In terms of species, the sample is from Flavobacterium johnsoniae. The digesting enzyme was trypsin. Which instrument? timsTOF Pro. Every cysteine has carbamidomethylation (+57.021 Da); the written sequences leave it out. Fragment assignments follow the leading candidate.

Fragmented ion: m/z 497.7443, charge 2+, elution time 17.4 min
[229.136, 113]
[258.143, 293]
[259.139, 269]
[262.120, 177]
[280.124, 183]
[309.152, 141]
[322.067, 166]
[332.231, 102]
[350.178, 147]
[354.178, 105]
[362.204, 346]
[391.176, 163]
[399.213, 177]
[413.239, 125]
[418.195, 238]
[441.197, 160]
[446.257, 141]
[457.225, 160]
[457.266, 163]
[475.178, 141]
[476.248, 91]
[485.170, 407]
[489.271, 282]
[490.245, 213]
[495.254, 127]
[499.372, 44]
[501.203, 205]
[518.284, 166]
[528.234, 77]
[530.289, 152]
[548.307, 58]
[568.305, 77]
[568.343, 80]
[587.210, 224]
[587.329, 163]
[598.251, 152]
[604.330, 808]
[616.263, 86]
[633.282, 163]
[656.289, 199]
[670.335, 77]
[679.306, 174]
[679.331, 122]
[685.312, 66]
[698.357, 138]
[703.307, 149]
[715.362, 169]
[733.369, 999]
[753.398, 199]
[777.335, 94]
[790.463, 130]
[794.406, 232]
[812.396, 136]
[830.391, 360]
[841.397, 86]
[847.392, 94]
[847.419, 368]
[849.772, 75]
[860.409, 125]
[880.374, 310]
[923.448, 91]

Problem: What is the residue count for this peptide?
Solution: 8 amino acid residues.

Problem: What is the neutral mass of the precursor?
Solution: First m/z − 1.00728, then × 2: 993.474 Da.

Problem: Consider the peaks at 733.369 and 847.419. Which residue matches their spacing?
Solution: The gap comes to 114.050. The residue that fits is asparagine (N), residue mass 114.043.

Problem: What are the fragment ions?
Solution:
y3 +SQK: 362.20
y5 +EL: 604.33
y6 +E: 733.37
y7 +N: 847.42
b2 +FN: 262.12
b5 +EEL: 633.28
y2-NH3: 258.14
y6-H2O: 715.36
y7-NH3: 830.39
b5-NH3: 616.26

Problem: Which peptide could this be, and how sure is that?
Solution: FNEELSQK
ID confidence: 99%